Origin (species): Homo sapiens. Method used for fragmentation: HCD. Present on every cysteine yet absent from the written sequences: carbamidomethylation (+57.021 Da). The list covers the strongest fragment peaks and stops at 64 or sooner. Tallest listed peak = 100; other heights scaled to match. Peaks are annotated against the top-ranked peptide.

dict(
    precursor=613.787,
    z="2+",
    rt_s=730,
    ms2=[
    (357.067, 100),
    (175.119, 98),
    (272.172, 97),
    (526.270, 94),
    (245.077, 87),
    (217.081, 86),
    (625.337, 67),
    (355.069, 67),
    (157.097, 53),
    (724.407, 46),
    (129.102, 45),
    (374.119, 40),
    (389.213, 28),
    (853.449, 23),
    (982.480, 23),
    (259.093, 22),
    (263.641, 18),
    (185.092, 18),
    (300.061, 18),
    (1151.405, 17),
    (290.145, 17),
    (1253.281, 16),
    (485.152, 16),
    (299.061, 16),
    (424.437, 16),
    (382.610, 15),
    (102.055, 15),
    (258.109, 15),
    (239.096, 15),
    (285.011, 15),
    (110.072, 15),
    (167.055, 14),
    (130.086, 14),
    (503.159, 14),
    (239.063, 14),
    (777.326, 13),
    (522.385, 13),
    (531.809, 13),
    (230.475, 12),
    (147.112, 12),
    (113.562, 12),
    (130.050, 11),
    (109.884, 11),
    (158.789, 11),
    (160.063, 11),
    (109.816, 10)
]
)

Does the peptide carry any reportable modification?
No, there is none to report.

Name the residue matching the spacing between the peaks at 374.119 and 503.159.
Between the peaks lies a gap of 129.040, matching glutamate (E), for which the residue mass is 129.043.

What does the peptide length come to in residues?
Length: 10 residues.

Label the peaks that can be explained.
175.119 y1, 290.145 y2, 389.213 y3, 526.270 y4, 625.337 y5, 724.407 y6, 853.449 y7, 982.480 y8, 245.077 b2, 374.119 b3, 503.159 b4, 485.152 b4-H2O, 217.081 a2, 259.093 internal EE, 102.055 imm(E), 110.072 imm(H)

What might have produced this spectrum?
DEEEVVHVDR
Posterior probability: 0.99

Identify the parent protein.
Syntaxin-1B (STX1B, P61266), residues 16 to 25.

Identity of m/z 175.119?
The ion y1 accounts for m/z 175.119: the last residue (R), charge 1+.